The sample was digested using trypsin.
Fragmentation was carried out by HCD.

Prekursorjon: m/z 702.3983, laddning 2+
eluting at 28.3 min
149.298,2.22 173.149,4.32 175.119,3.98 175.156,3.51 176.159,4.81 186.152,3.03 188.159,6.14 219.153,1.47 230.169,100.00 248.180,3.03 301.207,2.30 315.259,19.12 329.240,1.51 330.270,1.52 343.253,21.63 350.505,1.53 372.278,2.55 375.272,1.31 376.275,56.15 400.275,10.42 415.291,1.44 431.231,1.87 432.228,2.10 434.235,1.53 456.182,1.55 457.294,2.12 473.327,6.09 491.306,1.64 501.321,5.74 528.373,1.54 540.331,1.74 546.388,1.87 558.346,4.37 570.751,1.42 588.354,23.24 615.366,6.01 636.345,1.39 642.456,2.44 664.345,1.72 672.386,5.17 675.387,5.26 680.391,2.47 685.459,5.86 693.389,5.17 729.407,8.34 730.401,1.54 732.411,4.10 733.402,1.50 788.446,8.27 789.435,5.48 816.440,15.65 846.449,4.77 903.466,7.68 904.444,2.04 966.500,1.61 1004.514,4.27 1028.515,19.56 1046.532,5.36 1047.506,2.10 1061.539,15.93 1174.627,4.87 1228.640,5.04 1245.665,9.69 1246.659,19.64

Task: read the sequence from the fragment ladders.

The 2+ precursor at m/z 702.3983 corresponds to a neutral mass of 1402.782 Da.

y series, C-terminal end first, starting from the mass of water plus a proton (19.018):
y1 376.275: +357.257 = K(+229.16)
y2 491.306: +115.031 = D
y3 588.354: +97.048 = P
y4 675.387: +87.033 = S
y5 732.411: +57.024 = G
y6 789.435: +57.024 = G
y7 846.449: +57.014 = G
y8 903.466: +57.017 = G
y9 1004.514: +101.048 = T
y10 1061.539: +57.025 = G
From the final y ion to the whole peptide (MH+): 342.25 = L/I with the terminal +229.16

b series from the N-terminal end, starting value H+ (1.007):
b1 343.253: +342.246 = L/I with the terminal +229.16
b2 400.275: +57.022 = G
b3 501.321: +101.046 = T
b4 558.346: +57.025 = G
b5 615.366: +57.020 = G
b6 672.386: +57.020 = G
b7 729.407: +57.021 = G
b8 816.440: +87.033 = S
b10 1028.515: +212.075 = a gap, perhaps D + P
Between the last b ion and the whole peptide (MH+ - H2O): 357.26 = K(+229.16)

Matched peptide: (+229.16)-LGTGGGGSPDK(+229.16). Calculated mass: 1402.782 Da. The masses do not tell L from I, so that choice is not read from the ladders.

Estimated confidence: very strong, 99%
Annotation:
230.169  whole tag
315.259  a1
343.253  b1
372.278  a2
376.275  y1
400.275  b2
473.327  a3
491.306  y2
501.321  b3
540.331  b4-18
558.346  b4
588.354  y3
615.366  b5
672.386  b6
675.387  y4
693.389  parent-18(2+)
729.407  b7
732.411  y5
788.446  a8
789.435  y6
816.440  b8
846.449  y7
903.466  y8
1004.514  y9
1028.515  b10
1061.539  y10